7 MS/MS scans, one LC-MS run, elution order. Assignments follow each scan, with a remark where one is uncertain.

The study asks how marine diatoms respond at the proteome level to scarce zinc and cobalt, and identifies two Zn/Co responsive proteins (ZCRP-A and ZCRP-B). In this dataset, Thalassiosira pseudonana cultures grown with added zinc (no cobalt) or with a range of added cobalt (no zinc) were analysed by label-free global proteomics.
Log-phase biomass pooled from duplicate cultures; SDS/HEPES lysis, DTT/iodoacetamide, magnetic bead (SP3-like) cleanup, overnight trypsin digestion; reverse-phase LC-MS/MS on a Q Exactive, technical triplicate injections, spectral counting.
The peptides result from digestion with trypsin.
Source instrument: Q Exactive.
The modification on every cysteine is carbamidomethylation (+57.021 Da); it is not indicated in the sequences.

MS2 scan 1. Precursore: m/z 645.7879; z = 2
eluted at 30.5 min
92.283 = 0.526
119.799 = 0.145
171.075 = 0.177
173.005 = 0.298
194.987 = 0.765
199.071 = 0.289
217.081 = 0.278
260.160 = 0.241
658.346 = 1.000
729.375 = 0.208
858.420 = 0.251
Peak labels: 658.346 -> y6 | 199.071 -> b2-18 | 217.081 -> b2 | 858.420 -> y8 | 260.160 -> y2 | 729.375 -> y7
Assignment: ESSEEAPAETP[Oxidation]K
Probability: 0.40

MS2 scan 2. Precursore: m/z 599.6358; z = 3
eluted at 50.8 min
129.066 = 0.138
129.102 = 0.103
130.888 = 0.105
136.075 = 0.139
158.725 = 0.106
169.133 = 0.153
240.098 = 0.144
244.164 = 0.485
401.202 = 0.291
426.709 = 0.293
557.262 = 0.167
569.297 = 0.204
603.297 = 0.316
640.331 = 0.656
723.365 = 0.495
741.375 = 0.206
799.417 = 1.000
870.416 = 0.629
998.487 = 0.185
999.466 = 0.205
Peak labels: 799.417 -> y7 | 640.331 -> b6 | 870.416 -> b8 | 723.365 -> b7-18 | 244.164 -> y2 | 603.297 -> y5 | 426.709 -> b8-18^2 | 401.202 -> b3 | 741.375 -> b7 | 569.297 -> b5 | 129.102 -> y1-18
Assignment: KE[Methyl]EPAATEQPVTEEPK
Probability: 0.35
Also possible: KEE[Methyl]PAATEQPVTEEPK, probability 0.35; K[Methyl]EEPAATEQPVTEEPK, probability 0.20

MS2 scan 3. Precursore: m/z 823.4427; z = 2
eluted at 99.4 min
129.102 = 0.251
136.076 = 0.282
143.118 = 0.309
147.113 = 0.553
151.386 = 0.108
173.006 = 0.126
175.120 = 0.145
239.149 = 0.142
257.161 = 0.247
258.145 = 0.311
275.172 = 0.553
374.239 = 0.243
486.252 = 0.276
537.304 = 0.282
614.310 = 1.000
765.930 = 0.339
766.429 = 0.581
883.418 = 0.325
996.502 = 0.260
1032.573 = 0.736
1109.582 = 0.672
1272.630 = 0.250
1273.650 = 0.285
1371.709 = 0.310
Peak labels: none made
Assignment: unknown

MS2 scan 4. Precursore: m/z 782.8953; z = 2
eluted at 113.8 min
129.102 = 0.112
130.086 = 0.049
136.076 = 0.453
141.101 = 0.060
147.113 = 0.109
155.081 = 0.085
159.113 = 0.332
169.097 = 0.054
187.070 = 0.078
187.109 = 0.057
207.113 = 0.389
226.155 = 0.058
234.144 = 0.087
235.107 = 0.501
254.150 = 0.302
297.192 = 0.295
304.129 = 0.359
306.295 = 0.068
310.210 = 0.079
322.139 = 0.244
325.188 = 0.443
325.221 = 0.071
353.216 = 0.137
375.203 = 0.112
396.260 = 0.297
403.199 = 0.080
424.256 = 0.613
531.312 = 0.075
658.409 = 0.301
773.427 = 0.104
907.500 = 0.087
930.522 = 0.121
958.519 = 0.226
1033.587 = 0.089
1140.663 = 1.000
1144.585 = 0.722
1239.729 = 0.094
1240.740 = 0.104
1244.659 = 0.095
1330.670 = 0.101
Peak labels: 1144.585 -> y11 | 235.107 -> b2 | 136.076 -> immonium Y | 207.113 -> a2 | 304.129 -> b3-18 | 159.113 -> internal SV-28 | 658.409 -> y6 | 322.139 -> b3 | 958.519 -> y9 | 129.102 -> y1-18 | 147.113 -> y1 | 1330.670 -> y13 | 403.199 -> b4-18 | 187.070 -> internal GE | 187.109 -> internal SV | 169.097 -> internal SV-18 | 130.086 -> y1-17
Assignment: YASVGENADGLELVK
Probability: 0.99
Calculated mass: 1563.7781 Da
Error: -1.3 ppm
Peptide ends: one end was not made by the enzyme

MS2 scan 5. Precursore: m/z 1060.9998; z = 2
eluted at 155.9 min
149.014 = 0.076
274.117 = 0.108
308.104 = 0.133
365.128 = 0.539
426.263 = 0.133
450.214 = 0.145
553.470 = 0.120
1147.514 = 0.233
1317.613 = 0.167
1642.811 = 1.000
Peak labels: 1642.811 -> y14 | 365.128 -> b3 | 1147.514 -> y9 | 1317.613 -> y11 | 308.104 -> b2
Assignment: FCGLPLDAVNQEELTEER selected as M+1
Probability: 0.90
Calculated mass: 2118.9892 Da

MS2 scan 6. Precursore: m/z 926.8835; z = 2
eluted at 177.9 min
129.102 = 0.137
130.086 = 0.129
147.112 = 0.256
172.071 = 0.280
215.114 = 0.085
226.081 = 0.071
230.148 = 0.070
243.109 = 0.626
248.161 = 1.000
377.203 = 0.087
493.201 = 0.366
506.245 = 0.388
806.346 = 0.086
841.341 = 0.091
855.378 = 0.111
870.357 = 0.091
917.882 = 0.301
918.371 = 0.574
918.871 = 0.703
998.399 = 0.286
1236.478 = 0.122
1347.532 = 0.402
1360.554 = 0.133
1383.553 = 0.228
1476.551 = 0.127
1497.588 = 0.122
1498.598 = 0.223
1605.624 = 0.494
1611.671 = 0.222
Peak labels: 248.161 -> y2 | 918.871 -> precursor-17^2 isotope | 243.109 -> b3 | 918.371 -> precursor-17^2 | 1605.624 -> b14 | 1347.532 -> b12 | 506.245 -> y4 | 493.201 -> b5 | 917.882 -> precursor-18^2 | 998.399 -> b9 | 172.071 -> b2 | 147.112 -> y1 | 129.102 -> y1-18 | 1360.554 -> y11 | 130.086 -> y1-17 | 1476.551 -> b13 | 1497.588 -> y12 | 855.378 -> y7 | 841.341 -> y14^2 | 377.203 -> y3 | 215.114 -> a3 | 226.081 -> b3-17 | 230.148 -> y2-18
Assignment: NGALDFGWDSFDEETK + a sodium ion in place of a proton (+21.982 Da) (site open)
Probability: 0.90

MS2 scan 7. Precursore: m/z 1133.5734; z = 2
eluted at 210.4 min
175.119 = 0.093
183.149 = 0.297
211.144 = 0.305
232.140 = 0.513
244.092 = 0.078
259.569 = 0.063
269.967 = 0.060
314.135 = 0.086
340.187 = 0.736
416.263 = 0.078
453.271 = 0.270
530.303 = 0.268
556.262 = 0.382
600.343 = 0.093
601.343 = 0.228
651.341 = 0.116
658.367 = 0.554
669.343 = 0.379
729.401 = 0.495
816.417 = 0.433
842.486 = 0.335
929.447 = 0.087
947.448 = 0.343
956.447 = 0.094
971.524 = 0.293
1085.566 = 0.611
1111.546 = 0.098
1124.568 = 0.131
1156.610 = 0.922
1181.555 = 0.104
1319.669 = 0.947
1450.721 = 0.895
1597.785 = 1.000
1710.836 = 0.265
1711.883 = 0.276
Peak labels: 1597.785 -> y15 | 1319.669 -> y13 | 1156.610 -> y12 | 1450.721 -> y14 | 340.187 -> internal PLE | 1085.566 -> y11 | 658.367 -> y7 | 232.140 -> y2 | 729.401 -> y8 | 816.417 -> b7 | 556.262 -> b5 | 669.343 -> b6 | 947.448 -> b8 | 842.486 -> y9 | 211.144 -> internal PL | 183.149 -> internal PL-28 | 971.524 -> y10 | 453.271 -> internal PLEL | 530.303 -> y5 | 601.343 -> y6 | 1124.568 -> precursor-18^2 | 651.341 -> b6-18 | 1181.555 -> b10 | 600.343 -> internal PLELF | 175.119 -> y1 | 929.447 -> b8-18 | 314.135 -> b3 | 244.092 -> internal NE | 416.263 -> y4
Assignment: TDPLELFMYANEIAGANAIGR
Probability: 0.90
Calculated mass: 2265.1100 Da
Error: +9.8 ppm
Peptide ends: one end was not made by the enzyme